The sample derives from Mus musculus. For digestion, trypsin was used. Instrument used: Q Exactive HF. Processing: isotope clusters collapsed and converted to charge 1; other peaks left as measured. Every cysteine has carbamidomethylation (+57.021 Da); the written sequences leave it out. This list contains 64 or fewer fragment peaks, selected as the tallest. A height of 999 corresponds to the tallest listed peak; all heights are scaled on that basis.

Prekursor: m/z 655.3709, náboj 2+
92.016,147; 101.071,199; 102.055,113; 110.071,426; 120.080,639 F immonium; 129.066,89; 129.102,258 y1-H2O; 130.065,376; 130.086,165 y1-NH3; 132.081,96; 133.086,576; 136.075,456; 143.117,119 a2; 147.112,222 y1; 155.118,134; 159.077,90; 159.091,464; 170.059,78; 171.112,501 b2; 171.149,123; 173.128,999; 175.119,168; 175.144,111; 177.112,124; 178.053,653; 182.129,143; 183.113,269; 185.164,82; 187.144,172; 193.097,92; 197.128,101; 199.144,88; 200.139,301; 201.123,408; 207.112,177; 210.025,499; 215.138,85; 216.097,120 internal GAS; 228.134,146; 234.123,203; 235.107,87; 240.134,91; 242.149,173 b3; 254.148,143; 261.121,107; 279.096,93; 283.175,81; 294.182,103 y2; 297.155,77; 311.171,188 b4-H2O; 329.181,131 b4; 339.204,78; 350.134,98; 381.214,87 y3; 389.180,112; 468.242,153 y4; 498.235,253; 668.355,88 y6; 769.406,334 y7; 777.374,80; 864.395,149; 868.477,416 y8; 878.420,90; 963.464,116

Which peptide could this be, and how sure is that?
IGASIVTSLSSFK (confidence 0.99)

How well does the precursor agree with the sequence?
m/z calculated: 655.3717. Resulting error: -1.3 ppm.

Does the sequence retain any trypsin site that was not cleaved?
Missed sites: 0.

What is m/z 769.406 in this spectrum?
The peak at m/z 769.406 comes from y7, that is, the last 7 residues (TSLSSFK), charge 1+.

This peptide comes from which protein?
Actin-related protein T2 (Actrt2, Q9D9L5), residues 343 to 355.